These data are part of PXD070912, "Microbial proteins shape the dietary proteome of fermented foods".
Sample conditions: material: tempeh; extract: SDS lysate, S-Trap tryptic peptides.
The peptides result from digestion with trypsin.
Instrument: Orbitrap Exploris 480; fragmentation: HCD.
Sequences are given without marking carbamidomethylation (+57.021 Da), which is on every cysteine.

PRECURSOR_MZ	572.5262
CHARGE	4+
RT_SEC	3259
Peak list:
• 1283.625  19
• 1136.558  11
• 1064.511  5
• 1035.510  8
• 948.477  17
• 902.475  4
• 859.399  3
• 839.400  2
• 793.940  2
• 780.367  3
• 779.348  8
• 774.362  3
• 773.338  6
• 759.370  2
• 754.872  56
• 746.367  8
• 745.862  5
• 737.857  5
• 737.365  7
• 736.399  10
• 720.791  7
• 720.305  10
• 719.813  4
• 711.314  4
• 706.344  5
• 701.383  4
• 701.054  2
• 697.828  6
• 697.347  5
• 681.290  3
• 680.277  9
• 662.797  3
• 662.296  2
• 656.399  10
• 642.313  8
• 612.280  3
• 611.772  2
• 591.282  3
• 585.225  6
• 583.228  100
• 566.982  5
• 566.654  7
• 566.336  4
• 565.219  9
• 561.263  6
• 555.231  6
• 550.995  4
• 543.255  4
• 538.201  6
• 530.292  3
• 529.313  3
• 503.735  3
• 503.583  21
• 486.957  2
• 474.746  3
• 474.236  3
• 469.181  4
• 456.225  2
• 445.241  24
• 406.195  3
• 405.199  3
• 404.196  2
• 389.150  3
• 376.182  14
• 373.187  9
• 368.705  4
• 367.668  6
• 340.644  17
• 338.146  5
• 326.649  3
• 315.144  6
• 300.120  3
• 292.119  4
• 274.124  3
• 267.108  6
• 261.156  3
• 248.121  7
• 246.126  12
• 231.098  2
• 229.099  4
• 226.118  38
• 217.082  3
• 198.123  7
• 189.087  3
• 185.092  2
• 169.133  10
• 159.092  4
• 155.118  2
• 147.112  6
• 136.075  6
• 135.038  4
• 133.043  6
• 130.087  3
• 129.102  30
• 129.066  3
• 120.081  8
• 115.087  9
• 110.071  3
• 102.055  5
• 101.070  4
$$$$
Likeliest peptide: EHAMNPVPQFTSPDYKPSNK (secure, 99%)
Elemental formula: C101H151N27O32S | Monoisotopic mass: 2286.0739 Da | Share of listed intensity explained: 67% | Bond coverage: 15 of 19 | Neutral mass: 2286.076 Da | Stretches of unproven order: E1-H2, P13-D14, Y15-K16, P17-S18
Annotated peaks: b5 at 583.23, y13 2+ at 754.87, internal-PQ at 226.12, y1-H2O at 129.10, y4 at 445.24, y13 3+ at 503.58, y11 at 1283.63, b6 2+ at 340.64, y8 at 948.48, y10 at 1136.56, y6 at 736.40, internal-PQF at 373.19, b5-H2O at 565.22, b6 at 680.28, y13-NH3 2+ at 746.37, y9 at 1035.51, imm F at 120.08, b7 at 779.35, y11 2+ at 642.31, internal-PQ-CO at 198.12, b2 at 267.11, imm Y at 136.08, internal-PQFTS at 561.26, a5 at 555.23, y1 at 147.11, y12-NH3 2+ at 697.83, y12-H2O 2+ at 697.35, a1 at 102.06, y13-H2O 2+ at 745.86, y12 2+ at 706.34, b3 at 338.15, y6 2+ at 368.71, b5 2+ at 292.12, imm Q at 101.07, b4 at 469.18, internal-PQFT at 474.24, y8 2+ at 474.75, y1-NH3 at 130.09, imm H at 110.07, internal-SPD at 300.12, y2 at 261.16, internal-TS at 189.09, internal-SP at 185.09